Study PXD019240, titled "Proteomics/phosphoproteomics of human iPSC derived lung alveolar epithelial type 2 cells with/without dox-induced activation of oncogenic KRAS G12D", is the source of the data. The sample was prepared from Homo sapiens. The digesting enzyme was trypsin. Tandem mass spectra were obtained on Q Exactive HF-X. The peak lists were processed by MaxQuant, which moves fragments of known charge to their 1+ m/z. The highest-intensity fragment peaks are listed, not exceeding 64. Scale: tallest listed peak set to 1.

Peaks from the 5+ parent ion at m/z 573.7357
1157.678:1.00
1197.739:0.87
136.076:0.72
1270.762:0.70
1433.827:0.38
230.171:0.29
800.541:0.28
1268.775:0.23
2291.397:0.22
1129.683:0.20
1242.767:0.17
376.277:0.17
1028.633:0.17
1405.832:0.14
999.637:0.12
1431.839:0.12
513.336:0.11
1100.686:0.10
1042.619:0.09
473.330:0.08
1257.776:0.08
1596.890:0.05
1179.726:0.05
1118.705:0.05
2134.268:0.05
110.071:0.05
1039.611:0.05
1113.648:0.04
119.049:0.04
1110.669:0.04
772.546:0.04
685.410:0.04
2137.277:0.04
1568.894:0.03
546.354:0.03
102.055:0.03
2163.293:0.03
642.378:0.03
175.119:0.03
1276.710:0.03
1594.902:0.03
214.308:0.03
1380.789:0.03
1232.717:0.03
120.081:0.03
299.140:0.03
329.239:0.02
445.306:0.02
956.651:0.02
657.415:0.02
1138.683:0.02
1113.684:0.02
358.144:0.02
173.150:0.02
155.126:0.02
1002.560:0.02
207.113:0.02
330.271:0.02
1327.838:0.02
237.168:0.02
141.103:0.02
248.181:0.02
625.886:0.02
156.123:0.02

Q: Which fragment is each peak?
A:
  376.28 y(1)
  513.34 y(2)
  642.38 y(3)
  999.64 y(4)
  1100.69 y(5)
  1197.74 y(6)
  1268.78 y(7)
  1431.84 y(8)
  1594.90 y(9)
  329.24 b(1)
  800.54 b(3)
  1028.63 b(5)
  1157.68 b(6)
  1270.76 b(7)
  1433.83 b(8)
  1596.89 b(9)
  1179.73 y(6)-18
  625.89 y(7)-18^2
  772.55 a(3)
  1129.68 a(6)
  1242.77 a(7)
  1405.83 a(8)
  1568.89 a(9)
  358.14 PME internal
  685.41 PTK(tmt)E internal
  102.06 immonium E
  110.07 immonium H
  136.08 immonium Y
  230.17 cleaved tag

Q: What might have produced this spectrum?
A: (tmt)-VNK(tmt)PMELYYAPTK(tmt)EHK(tmt)
How sure: 99%
Also possible: none close

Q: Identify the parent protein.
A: E3 ubiquitin-protein ligase RING2 (RNF2, Q99496), residues 321 to 336.

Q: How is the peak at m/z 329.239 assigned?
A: m/z 329.239 is identified as b(1), representing the first residue (V), charge 1+.

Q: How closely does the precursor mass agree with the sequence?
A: Error -0.7 ppm vs. calculated m/z 573.7361.

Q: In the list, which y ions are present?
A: y1, y2, y3, y4, y5, y6, y7, y8 and y9.